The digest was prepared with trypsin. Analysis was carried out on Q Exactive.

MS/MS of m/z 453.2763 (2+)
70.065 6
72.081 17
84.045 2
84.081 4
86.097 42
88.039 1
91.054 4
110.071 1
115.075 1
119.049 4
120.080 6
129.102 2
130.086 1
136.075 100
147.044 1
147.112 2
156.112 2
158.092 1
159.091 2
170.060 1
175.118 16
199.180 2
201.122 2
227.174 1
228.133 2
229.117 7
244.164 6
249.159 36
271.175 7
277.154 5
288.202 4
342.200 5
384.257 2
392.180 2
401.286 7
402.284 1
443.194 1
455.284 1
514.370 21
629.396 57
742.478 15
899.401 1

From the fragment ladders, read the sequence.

Precursor neutral mass is 904.538 Da (m/z 453.2763, charge state 2+).

y ions, from the C-terminus, starting at water plus a proton (19.018):
y1 175.118: +156.100 = R
y2 288.202: +113.084 = L/I
y3 401.286: +113.084 = L/I
y4 514.370: +113.084 = L/I
y5 629.396: +115.026 = D
y6 742.478: +113.082 = L/I
Mass difference, last y ion to MH+: 163.07 = Y

b series | from N-terminus | start H+ (1.007):
b2 277.154: +276.147 = maybe L/I + Y; order not shown
b3 392.180: +115.026 = D

The peptide matched here is YLDLLLR; its mass is calculated as 904.538 Da. The masses do not tell L from I, so that choice is not read from the ladders.

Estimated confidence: 95%
Interpreted peaks: 86.097 = imm L/I, 88.039 = imm D, 136.075 = imm Y, 158.092 = y1-NH3, 175.118 = y1, 199.180 = int. LL-CO, 201.122 = int. LD-CO, 227.174 = int. LL, 229.117 = int. LD, 249.159 = a2, 271.175 = y2-NH3, 277.154 = b2, 288.202 = y2, 342.200 = int. LDL, 384.257 = y3-NH3, 392.180 = b3, 401.286 = y3, 455.284 = int. LDLL, 514.370 = y4, 629.396 = y5, 742.478 = y6